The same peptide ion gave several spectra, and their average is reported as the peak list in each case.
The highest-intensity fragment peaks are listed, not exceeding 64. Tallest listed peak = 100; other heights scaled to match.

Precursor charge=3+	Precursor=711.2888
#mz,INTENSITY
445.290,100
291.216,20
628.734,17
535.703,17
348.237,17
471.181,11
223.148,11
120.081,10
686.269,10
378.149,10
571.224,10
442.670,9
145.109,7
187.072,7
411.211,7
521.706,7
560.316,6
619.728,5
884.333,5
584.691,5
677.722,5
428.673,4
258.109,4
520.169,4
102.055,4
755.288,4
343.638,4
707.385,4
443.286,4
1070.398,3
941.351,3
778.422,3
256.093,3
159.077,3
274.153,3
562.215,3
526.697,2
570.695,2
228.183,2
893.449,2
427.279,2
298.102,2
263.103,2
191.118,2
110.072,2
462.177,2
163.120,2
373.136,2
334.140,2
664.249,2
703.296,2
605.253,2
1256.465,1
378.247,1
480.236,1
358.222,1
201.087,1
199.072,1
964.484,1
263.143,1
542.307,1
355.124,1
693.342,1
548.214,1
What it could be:
- [iTRAQ4plex]-EHC[Carbamidomethyl]DS[Phospho]EGEADAFDPGK[iTRAQ4plex] (confidence 99%)
Mods: an iTRAQ 4-plex tag on the N-terminus, carbamidomethylation on C3, phosphorylation on S5 and an iTRAQ 4-plex tag on K16; Formula: C79[13C]6H127N22[15N]2O36PS; Matched intensity: 85%
Annotated peaks:
102.055: imm. E
110.072: imm. H
120.081: imm. F
145.109: intact tag
159.077: int(EG-CO)
187.072: int(EG)
201.087: int(EA)
223.148: y3++
258.109: int(GEA)
263.103: int(FD)
274.153: b1
291.216: y1
298.102: int(HC[Carbamidomethyl])
334.140: int(DAF)
343.638: b4++
348.237: y2
373.136: int(GEAD)
378.149: b5-H3PO4++
411.211: b2
427.279: y3-H2O
442.670: b6-H3PO4++
445.290: y3
471.181: b7-H3PO4++
520.169: b7++
535.703: b8-H3PO4++
542.307: y4-H2O
560.316: y4
584.691: b8++
628.734: b10-H3PO4++
664.249: b11-H3PO4++
677.722: b10++
686.269: b4
707.385: y5
755.288: b5-H3PO4
778.422: y6
884.333: b6-H3PO4
893.449: y7
941.351: b7-H3PO4
964.484: y8
1070.398: b8-H3PO4
1256.465: b10-H3PO4

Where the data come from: The biological source of the sample is Mus musculus. The data were collected using HCD fragmentation.